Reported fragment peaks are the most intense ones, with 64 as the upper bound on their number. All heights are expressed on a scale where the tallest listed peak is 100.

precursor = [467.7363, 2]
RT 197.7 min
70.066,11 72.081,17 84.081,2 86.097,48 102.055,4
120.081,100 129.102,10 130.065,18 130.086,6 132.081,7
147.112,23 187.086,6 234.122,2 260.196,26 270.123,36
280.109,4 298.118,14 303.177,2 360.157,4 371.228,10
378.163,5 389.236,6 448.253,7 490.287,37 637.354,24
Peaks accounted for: 147.112 y1 +K; 260.196 y2 +I; 389.236 y3 +E; 490.287 y4 +T; 637.354 y5 +F; 298.118 b2 +(pyro)-QW; 129.102 y1-H2O; 130.086 y1-NH3; 371.228 y3-H2O; 280.109 b2-H2O; 270.123 a2; 360.157 internal FTE-H2O; 378.163 internal FTE; 84.081 imm(K-NH3); 86.097 imm(L/I); 102.055 imm(E); 120.081 imm(F)
Potential peptides:
* (pyro)-QWFTEIK	99%
Elemental formula: C46H63N9O12; Calculated mass: 933.4596 Da; Bond coverage: 5 of 6; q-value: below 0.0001; Source protein: Large ribosomal subunit protein bL21 (rplU, Q88Q10); Measured neutral mass: 933.458 Da

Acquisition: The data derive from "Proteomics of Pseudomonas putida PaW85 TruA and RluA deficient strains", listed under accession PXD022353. Sample origin: Pseudomonas putida KT2440. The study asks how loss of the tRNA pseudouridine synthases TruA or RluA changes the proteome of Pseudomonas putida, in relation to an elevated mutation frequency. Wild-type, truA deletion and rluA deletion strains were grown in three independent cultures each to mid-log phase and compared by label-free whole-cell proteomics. The proteins were cleaved with trypsin. The mass spectrometer used for acquisition was LTQ Orbitrap XL.